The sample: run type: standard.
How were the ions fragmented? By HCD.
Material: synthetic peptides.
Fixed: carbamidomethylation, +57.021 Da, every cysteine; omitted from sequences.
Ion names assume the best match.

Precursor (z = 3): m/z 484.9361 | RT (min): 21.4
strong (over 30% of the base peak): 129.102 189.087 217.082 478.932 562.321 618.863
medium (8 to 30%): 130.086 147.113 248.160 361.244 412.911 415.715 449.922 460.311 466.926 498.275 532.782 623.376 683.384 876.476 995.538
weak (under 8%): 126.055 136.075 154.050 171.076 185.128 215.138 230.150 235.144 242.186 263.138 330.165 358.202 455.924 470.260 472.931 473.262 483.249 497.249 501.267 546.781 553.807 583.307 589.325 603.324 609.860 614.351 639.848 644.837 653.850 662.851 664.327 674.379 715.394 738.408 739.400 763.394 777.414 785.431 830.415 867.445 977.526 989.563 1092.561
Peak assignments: 147.113 (y1 +K), 248.160 (y2 +T), 361.244 (y3 +L), 460.311 (y4 +V), 623.376 (y5 +Y), 738.408 (y6 +D), 867.445 (y7 +E), 995.538 (y8 +K), 498.275 (y8++), 562.321 (y9++ +K), 618.863 (y10++ +I), 412.911 (y10+++), 683.384 (y11++ +E), 455.924 (y11+++), 217.082 (b2 +SE), 330.165 (b3 +I), 715.394 (b6 +KKE), 358.202 (b6++), 415.715 (b7++ +D), 497.249 (b8++ +Y), 1092.561 (b9 +V), 546.781 (b9++), 603.324 (b10++ +L), 653.850 (b11++ +T), 129.102 (y1-H2O), 130.086 (y1-NH3), 230.150 (y2-H2O), 977.526 (y8-H2O), 553.807 (y9-NH3++), 609.860 (y10-H2O++), 674.379 (y11-H2O++), 644.837 (b11-H2O++), 189.087 (a2), 478.932 (p-H2O+++), 215.138 (int(LT)), 235.144 (int(YV-CO)), 242.186 (int(IK)), 263.138 (int(YV)), 501.267 (int(KKED)), 136.075 (Y immonium)
Best hit: SEIKKEDYVLTK (prob. 99%)
Modifications: none
Theoretical neutral mass: 1451.7872 Da
Error: -0.5 ppm
Backbone bonds with an ion: 11 of 11
Observed mass: 1451.786 Da
Order taken from the database: none